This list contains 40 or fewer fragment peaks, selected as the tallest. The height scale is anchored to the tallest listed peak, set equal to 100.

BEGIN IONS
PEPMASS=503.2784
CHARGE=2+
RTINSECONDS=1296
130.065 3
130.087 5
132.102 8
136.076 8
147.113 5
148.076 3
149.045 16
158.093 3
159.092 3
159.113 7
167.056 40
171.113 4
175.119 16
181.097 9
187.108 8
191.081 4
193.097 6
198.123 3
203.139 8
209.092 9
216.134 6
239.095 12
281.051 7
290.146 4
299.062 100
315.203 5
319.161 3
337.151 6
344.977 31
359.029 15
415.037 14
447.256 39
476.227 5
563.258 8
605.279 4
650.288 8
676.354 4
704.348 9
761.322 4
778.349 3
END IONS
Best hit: VSHHSGVVAL
Certainty: 80%
Other contenders: other (20%)
Fragment annotation: {"132.102": "y1", "159.113": "a2", "187.108": "b2", "203.139": "y2", "605.279": "b6", "676.354": "a7", "704.348": "b7"}

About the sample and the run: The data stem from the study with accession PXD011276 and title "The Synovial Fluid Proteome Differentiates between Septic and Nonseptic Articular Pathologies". Origin (species): Equus caballus. The sample: material: synovial fluid; health: osteochondrosis; extract: ProteoMiner low-abundance protein enrichment, on-bead tryptic digest. Digestion was done with trypsin. What were the spectra measured on? Q Exactive.